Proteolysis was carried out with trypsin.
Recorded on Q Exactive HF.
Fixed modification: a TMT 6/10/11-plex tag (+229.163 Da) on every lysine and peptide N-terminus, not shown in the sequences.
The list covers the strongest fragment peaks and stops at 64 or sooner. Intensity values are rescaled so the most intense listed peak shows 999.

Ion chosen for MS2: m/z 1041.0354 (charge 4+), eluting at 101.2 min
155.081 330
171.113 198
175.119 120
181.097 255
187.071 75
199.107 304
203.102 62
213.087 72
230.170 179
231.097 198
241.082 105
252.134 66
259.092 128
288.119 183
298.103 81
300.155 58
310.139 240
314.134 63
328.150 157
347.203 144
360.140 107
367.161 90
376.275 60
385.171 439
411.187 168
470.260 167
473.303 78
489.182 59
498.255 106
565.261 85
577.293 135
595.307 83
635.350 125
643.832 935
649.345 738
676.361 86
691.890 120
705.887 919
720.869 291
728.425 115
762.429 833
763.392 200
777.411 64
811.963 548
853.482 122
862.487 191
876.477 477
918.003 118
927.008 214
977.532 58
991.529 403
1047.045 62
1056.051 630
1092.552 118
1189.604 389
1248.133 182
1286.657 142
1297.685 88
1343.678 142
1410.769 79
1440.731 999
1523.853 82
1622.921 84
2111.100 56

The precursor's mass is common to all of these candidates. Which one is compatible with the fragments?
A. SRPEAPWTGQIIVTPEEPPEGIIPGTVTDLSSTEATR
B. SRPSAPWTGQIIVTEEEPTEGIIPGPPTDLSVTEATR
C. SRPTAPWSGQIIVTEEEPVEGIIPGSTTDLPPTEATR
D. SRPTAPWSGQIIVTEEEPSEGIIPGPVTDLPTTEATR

B fits best. b and y ions matched in the spectrum: 4 for A, 31 for B, 17 for C and 17 for D.

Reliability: 99%
Fragment matches:
155.081  int(PG)
171.113  int(GI)
175.119  y1
181.097  int(PT-18)
187.071  int(EG)
199.107  int(PT)
203.102  int(TE-28)
213.087  int(TE-18)
230.170  tag ion
231.097  int(TE)
241.082  int(EE-18)
252.134  int(PGP)
259.092  int(EE)
288.119  int(TEG)
300.155  int(EGI)
310.139  int(EPT-18)
314.134  int(PTD)
328.150  int(EPT)
347.203  y3
360.140  int(TEE)
385.171  int(PTEG)
411.187  int(PPTD)
473.303  b2
489.182  int(TEEE)
498.255  int(PTEGI)
565.261  int(PGPPTD)
577.293  y5
595.307  y11^2+
643.832  y12^2+
649.345  b10^2+
676.361  y6
705.887  b11^2+
720.869  y14^2+
728.425  b5
762.429  b12^2+
763.392  y7
777.411  y15^2+
811.963  b13^2+
853.482  b14-18^2+
862.487  b14^2+
876.477  y8
918.003  b15-18^2+
927.008  b15^2+
991.529  b16^2+
1047.045  b17-18^2+
1056.051  b17^2+
1092.552  y10
1189.604  y11
1248.133  b21^2+
1286.657  y12
1297.685  b10
1343.678  y13
1410.769  b11
1440.731  y14
1523.853  b12
1622.921  b13
2111.100  b17